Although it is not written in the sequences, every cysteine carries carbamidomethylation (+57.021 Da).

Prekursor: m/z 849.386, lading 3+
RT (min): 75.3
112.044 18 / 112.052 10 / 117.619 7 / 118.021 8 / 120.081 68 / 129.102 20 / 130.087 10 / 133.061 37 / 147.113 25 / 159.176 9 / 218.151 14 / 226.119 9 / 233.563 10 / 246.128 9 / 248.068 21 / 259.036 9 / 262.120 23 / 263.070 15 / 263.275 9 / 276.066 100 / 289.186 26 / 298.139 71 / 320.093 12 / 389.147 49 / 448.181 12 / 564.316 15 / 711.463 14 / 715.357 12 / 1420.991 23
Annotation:
* 147.113 = y1
* 218.151 = y2
* 289.186 = y3
* 564.316 = y5
* 276.066 = b2
* 389.147 = b3
* 715.357 = b6
* 129.102 = y1-H2O
* 130.087 = y1-NH3
* 248.068 = a2
* 262.120 = int GGF
* 120.081 = imm(F)
Possible identities:
1. DCIVNIGGFLCM(ox)NDDELFQAAK, probability 90%
Modifications: oxidation on M12 | Formula: C108H168N28O37S3 | Theoretical neutral mass: 2545.1287 Da | Bonds covered: 7 of 21 | Source protein: Tyrosine phenol-lyase (tpl, S6A8K6) | Neutral mass: 2545.136 Da | Residues the ladder does not order: D1-C2, V4-I6, G7-L17, F18-Q19

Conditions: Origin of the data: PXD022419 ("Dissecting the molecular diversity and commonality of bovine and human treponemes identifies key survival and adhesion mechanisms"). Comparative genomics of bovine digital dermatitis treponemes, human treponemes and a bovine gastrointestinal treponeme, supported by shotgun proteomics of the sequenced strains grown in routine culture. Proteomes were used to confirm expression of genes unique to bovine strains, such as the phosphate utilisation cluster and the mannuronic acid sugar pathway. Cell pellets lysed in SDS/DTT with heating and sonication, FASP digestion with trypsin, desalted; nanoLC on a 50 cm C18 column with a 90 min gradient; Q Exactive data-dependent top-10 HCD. Sample conditions: organism: Treponema pedis; material: cell pellet. Proteolysis: trypsin. Instrument of acquisition: Q Exactive.